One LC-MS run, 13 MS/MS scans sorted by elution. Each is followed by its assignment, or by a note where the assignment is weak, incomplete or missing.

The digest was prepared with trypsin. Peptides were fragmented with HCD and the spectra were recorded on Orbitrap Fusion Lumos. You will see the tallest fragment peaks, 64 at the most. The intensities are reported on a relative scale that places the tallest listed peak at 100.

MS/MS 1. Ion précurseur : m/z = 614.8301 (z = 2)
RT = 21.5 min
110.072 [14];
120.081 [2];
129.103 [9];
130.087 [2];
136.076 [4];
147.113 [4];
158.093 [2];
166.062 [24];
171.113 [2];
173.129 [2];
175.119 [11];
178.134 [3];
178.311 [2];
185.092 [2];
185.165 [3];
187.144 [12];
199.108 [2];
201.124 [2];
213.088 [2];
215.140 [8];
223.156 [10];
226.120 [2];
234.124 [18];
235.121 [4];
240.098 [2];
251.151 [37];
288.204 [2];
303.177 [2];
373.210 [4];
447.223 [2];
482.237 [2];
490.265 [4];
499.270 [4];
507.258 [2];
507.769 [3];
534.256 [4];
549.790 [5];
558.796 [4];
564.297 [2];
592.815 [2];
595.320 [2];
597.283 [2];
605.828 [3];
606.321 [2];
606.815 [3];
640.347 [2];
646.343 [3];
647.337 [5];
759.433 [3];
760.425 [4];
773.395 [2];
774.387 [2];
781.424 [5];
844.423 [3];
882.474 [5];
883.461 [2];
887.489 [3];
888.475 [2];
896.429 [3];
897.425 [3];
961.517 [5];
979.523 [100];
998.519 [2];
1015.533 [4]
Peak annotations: 175.119 = y1; 447.223 = y4; 534.256 = y5; 883.461 = y8; 781.424 = b7; 158.093 = y1-NH3; 110.072 = imm(H)
Candidates, best first: {"SEKVIHSNTGR at M+1": "25%"}

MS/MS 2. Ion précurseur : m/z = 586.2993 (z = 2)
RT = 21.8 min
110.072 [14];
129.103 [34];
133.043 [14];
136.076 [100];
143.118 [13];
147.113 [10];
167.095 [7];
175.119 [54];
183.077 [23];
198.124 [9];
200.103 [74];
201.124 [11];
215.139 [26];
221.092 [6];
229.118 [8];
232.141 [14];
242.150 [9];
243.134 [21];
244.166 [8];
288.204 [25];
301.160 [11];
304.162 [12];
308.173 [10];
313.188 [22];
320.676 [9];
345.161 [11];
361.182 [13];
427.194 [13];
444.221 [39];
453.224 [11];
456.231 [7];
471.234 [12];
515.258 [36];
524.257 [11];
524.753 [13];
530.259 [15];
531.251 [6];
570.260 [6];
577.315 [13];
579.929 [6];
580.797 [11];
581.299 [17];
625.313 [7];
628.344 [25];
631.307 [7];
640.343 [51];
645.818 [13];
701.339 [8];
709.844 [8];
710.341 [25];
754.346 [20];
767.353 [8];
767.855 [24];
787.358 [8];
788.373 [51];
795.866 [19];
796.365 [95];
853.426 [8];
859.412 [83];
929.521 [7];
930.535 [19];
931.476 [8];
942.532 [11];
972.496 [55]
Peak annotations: 175.119 = y1; 444.221 = y3; 515.258 = y4; 628.344 = y5; 788.373 = y6; 859.412 = y7; 972.496 = y8; 200.103 = b2; 313.188 = b3; 427.194 = y3-NH3; 183.077 = b2-NH3; 345.161 = int IAC(cam); 133.043 = imm(C(cam))
Candidates, best first: {"AQIAC(cam)LAPD(cam)R": "70%"}

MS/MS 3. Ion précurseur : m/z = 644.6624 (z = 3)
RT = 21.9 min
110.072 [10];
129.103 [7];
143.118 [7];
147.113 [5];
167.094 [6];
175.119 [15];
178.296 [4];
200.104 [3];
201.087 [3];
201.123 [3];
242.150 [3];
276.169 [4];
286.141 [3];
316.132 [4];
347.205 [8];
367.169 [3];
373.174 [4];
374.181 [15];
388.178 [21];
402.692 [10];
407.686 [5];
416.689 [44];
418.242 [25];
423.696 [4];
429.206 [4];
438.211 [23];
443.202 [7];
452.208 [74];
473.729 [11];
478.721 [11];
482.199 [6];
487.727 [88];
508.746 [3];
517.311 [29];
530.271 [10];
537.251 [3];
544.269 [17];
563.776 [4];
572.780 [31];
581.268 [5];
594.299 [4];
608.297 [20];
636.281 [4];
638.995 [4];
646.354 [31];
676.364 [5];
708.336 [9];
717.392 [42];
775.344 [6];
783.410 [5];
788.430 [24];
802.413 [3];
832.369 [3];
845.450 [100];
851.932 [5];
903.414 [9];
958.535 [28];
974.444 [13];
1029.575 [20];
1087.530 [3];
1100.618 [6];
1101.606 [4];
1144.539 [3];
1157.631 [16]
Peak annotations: 175.119 = y1; 276.169 = y2; 347.205 = y3; 418.242 = y4; 517.311 = y5; 646.354 = y6; 717.392 = y7; 788.430 = y8; 845.450 = y9; 958.535 = y10; 1029.575 = y11; 1100.618 = y12; 1157.631 = y13; 676.364 = y14^2; 783.410 = y16^2; 851.932 = y17^2; 367.169 = b4; 482.199 = b5; 581.268 = b6; 775.344 = b7; 388.178 = b7^2; 832.369 = b8; 416.689 = b8^2; 903.414 = b9; 452.208 = b9^2; 974.444 = b10; 487.727 = b10^2; 1087.530 = b11; 544.269 = b11^2; 1144.539 = b12; 572.780 = b12^2; 608.297 = b13^2; 708.336 = b15^2; 407.686 = b8-H2O^2; 443.202 = b9-H2O^2; 478.721 = b10-H2O^2; 563.776 = b12-H2O^2; 638.995 = p-NH3^3; 200.104 = int GAA; 201.087 = int AE; 242.150 = int ALG; 110.072 = imm(H)
Candidates, best first: {"AGTHDVH(cam)GAALGAAEVAATR": "90%"}
PTMs: carbamidomethylation on H7
Calculated monoisotopic mass: 1930.9609 Da
Cleavages seen: 17 of 19
Order not shown by the fragments: A1-T3

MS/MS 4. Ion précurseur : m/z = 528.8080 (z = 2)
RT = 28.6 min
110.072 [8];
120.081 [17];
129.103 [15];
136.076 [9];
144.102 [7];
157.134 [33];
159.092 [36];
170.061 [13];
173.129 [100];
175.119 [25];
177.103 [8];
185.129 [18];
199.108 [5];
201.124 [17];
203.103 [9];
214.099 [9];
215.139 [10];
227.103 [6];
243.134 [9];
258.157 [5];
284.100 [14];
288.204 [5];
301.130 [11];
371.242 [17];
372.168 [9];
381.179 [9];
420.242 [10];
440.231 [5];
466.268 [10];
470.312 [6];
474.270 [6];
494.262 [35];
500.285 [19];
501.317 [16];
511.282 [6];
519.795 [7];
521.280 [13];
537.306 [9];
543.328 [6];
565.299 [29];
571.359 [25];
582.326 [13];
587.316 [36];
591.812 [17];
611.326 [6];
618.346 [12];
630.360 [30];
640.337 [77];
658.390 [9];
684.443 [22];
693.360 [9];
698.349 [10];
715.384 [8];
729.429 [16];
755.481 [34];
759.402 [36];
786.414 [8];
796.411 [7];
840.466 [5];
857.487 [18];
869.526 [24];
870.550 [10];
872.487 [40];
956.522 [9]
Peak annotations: no assignments
Candidates, best first: unidentified

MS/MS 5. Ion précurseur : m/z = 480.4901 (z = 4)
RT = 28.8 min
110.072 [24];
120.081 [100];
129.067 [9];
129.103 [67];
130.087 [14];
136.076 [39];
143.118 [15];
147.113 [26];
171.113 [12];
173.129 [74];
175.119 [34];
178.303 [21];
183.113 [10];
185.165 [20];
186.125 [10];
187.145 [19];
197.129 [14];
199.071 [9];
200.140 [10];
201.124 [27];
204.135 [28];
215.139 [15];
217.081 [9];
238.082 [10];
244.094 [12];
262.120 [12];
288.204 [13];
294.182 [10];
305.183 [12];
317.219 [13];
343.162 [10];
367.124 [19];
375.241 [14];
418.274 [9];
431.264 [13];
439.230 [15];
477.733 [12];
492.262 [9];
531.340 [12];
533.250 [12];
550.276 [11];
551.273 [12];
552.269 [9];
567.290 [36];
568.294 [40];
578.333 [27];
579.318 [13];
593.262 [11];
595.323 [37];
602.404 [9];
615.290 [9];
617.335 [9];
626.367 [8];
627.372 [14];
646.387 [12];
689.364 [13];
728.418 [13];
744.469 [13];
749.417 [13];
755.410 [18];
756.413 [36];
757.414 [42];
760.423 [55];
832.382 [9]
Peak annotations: 147.113 = y1; 204.135 = y2; 317.219 = y3; 431.264 = y4; 578.333 = y5; 593.262 = b5; 533.250 = b9^2; 129.103 = y1-H2O; 130.087 = y1-NH3; 186.125 = y2-H2O; 689.364 = y6-NH3; 120.081 = imm(F); 136.076 = imm(Y)
Candidates, best first: {"KYEGDKSEQFQFNIGK at M+1": "90%"}
PTMs: none
Calculated monoisotopic mass: 1916.9268 Da
Cleavages seen: 7 of 15
Order not shown by the fragments: K1-D5, K6-Q9, F10-Q11

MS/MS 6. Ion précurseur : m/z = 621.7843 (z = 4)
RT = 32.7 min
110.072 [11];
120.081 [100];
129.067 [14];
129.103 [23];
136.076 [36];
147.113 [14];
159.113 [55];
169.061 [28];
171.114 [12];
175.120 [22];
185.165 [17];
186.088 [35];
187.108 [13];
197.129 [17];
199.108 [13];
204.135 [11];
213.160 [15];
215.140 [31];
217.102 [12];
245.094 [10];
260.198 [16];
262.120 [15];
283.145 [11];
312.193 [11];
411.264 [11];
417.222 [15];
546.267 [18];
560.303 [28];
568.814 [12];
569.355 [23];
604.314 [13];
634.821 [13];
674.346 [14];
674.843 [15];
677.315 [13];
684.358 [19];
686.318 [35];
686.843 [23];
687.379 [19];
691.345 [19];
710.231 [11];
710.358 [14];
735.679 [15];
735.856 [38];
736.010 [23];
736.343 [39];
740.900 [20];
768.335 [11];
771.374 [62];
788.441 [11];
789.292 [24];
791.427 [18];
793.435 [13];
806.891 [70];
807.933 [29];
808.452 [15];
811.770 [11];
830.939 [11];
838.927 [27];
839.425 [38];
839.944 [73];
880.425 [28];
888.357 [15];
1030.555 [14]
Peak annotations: 175.120 = y1; 604.314 = y5; 691.345 = y6; 686.318 = y11^2; 735.856 = y12^2; 771.374 = y13^2; 806.891 = y14^2; 880.425 = y15^2; 262.120 = b2; 677.315 = y11-H2O^2; 245.094 = b2-NH3; 110.072 = imm(H); 120.081 = imm(F); 136.076 = imm(Y)
Candidates, best first: {"FNQGDYFAAVED(cam)KNHSENVSR": "15%", "FNQGDYFAAVEDKNH(cam)SENVSR": "10%", "FNQGDYFAAVE(cam)DKNHSENVSR": "5%", "FNQGDYFAAVEDK(cam)NHSENVSR": "5%"}
Positional isomers that this scan does not fully resolve.

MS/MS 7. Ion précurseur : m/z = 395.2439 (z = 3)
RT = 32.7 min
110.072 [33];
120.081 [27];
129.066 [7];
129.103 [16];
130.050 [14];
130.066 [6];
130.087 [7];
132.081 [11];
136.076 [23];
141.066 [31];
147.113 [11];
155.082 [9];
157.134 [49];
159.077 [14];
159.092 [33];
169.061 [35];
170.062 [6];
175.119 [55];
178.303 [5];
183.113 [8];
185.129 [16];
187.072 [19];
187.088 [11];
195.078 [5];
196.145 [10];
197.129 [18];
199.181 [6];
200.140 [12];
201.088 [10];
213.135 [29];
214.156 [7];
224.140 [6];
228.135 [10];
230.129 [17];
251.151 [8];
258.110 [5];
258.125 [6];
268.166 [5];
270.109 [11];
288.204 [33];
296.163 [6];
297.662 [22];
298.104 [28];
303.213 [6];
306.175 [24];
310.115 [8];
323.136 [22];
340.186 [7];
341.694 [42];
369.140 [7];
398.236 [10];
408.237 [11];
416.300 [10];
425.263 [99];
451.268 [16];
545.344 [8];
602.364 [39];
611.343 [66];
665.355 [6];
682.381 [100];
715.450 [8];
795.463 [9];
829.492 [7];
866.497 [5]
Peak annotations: no assignments
Candidates, best first: unidentified

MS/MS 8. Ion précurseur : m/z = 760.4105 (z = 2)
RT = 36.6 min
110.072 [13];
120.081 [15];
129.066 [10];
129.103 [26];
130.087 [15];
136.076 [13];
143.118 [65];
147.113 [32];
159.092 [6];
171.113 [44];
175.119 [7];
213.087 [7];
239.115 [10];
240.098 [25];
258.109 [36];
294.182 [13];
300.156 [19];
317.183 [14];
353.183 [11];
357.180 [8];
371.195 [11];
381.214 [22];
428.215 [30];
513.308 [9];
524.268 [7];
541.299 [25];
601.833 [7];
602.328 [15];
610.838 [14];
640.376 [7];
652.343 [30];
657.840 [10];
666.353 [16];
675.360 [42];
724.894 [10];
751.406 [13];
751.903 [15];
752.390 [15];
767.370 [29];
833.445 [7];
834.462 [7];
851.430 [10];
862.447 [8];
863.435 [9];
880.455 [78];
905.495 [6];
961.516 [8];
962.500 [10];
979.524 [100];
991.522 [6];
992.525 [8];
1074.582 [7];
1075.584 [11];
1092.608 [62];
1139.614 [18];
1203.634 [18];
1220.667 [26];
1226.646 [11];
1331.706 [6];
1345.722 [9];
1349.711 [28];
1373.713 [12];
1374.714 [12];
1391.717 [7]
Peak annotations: no assignments
Candidates, best first: no confident match

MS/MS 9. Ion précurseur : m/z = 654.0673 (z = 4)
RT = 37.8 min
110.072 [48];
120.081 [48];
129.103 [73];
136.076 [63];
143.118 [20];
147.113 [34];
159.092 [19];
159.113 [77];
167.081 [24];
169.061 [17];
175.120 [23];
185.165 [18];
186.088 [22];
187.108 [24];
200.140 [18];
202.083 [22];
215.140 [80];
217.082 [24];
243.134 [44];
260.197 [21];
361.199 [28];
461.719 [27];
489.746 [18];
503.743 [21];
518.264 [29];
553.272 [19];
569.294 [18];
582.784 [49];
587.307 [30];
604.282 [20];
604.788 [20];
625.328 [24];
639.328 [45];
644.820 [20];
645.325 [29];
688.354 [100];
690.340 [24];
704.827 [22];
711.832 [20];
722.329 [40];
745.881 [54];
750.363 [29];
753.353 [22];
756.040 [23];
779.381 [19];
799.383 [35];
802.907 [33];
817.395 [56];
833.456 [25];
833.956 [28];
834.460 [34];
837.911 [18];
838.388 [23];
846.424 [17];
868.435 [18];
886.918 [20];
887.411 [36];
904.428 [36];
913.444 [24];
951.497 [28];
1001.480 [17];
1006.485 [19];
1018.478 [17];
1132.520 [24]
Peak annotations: 147.113 = y1; 260.197 = y2; 461.719 = y7^2; 243.134 = b2; 582.784 = b10^2; 639.328 = b11^2; 745.881 = b13^2; 802.907 = b14^2; 846.424 = b15^2; 129.103 = y1-H2O; 837.911 = b15-NH3^2; 215.140 = a2; 110.072 = imm(H); 136.076 = imm(Y); 159.092 = imm(W)
Candidates, best first: {"LEGAWHGLHYLVNNSETD(cam)EMLK": "15%", "LEGAWHGLHYLVNNSE(cam)TDEMLK": "10%", "LEGAWHGLHYLVNNSETDE(cam)MLK": "10%", "LEGAWHGLHYLVNNSETDEM(cam)LK": "5%"}
Positional isomers that this scan does not fully resolve.

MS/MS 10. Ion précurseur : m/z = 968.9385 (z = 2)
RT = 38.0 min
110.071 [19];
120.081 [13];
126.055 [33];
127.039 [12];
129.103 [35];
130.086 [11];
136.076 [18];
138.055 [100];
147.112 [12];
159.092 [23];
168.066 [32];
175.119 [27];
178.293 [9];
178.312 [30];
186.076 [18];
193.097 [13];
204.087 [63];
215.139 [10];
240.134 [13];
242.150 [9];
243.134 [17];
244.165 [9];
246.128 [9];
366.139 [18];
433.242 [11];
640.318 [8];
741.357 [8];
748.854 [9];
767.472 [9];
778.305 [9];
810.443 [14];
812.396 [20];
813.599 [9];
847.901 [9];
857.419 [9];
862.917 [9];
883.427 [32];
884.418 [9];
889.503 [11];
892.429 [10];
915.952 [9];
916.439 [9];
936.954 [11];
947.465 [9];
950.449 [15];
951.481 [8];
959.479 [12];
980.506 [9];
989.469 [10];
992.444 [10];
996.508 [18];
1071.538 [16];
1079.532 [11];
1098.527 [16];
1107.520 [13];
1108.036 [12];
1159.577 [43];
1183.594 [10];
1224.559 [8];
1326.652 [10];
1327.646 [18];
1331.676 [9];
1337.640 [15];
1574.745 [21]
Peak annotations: 175.119 = y1; 741.357 = y6; 812.396 = y7; 883.427 = y8; 996.508 = y9; 1159.577 = y10; 778.305 = b6; 193.097 = a1; 136.076 = imm(Y)
Candidates, best first: {"(cam)-YDNNDVYLAATYSQSR": "20%", "YDNND(cam)VYLAATYSQSR": "10%", "YD(cam)NNDVYLAATYSQSR": "10%"}
Positional isomers that this scan does not fully resolve.

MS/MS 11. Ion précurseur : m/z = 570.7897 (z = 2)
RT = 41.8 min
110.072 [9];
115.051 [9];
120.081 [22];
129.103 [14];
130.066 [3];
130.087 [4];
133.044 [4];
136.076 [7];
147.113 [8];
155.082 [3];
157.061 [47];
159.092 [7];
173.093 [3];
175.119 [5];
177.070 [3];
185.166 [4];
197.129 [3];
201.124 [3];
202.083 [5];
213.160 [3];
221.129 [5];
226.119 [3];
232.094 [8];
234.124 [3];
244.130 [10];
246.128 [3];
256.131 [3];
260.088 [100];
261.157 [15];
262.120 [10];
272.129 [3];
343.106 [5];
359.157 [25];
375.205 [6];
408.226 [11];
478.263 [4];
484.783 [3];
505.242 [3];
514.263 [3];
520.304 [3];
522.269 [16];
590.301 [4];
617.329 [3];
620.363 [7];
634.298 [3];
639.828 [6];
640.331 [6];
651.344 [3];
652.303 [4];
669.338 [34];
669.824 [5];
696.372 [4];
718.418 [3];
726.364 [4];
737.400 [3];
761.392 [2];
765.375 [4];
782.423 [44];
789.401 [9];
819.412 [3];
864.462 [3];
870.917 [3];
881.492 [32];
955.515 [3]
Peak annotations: 147.113 = y1; 261.157 = y2; 408.226 = y3; 522.269 = y4; 669.338 = y5; 782.423 = y6; 881.492 = y7; 260.088 = b2; 359.157 = b3; 129.103 = y1-H2O; 130.087 = y1-NH3; 244.130 = y2-NH3; 505.242 = y4-NH3; 864.462 = y7-NH3; 232.094 = a2; 185.166 = int VL-CO; 213.160 = int VL; 234.124 = int FN-CO; 262.120 = int FN; 375.205 = int LFN; 120.081 = imm(F)
Candidates, best first: {"SD(cam)VLFNFNK": "45%", "(cam)-SDVLFNFNK": "25%"}
Positional isomers that this scan does not fully resolve.

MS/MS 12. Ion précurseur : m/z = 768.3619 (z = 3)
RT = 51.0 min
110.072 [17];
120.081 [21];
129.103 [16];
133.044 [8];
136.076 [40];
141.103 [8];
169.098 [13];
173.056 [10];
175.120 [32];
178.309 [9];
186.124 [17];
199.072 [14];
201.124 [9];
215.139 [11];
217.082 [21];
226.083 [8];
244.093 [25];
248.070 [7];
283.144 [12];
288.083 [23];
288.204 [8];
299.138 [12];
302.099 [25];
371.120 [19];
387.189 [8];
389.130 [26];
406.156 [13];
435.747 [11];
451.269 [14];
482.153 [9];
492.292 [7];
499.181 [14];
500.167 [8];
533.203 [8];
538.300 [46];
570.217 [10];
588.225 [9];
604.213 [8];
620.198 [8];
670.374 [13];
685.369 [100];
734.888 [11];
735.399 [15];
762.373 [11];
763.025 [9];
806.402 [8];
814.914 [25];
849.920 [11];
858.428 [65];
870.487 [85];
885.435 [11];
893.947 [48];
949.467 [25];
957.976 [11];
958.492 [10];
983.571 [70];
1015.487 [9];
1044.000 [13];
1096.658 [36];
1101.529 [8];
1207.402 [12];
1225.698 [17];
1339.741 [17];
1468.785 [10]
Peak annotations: no assignments
Candidates, best first: not identified

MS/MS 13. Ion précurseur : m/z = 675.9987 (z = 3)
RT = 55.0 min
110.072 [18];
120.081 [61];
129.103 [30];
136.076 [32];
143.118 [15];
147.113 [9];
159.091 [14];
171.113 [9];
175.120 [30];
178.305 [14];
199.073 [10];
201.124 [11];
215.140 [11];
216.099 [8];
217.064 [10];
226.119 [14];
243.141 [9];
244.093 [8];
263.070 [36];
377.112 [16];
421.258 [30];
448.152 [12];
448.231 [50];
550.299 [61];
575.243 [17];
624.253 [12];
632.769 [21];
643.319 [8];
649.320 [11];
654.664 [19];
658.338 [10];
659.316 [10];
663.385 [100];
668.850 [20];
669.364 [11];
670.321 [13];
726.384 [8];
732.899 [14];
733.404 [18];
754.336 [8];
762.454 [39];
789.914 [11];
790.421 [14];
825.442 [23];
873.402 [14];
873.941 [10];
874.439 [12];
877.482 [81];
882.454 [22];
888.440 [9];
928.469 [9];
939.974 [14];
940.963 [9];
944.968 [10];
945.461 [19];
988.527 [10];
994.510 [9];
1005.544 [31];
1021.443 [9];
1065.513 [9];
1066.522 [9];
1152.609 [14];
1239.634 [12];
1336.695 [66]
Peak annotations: 175.120 = y1; 421.258 = y3; 550.299 = y4; 663.385 = y5; 762.454 = y6; 877.482 = y7; 1005.544 = y8; 1152.609 = y9; 1239.634 = y10; 1336.695 = y11; 668.850 = y11^2; 732.899 = y12^2; 789.914 = y13^2; 825.442 = y14^2; 873.941 = y15-H2O^2; 874.439 = y15-NH3^2; 216.099 = int QD-CO; 244.093 = int QD; 120.081 = imm(F); 733.404 = y12^2 iso1; 790.421 = y13^2 iso1
Candidates, best first: {"MEN(deam)ANKPSFQDVLEFVR at M+1": "65%", "MENANKPSFQDVLEFVR at M+2": "20%"}
Deamidation and a 13C precursor both add about 1 Da.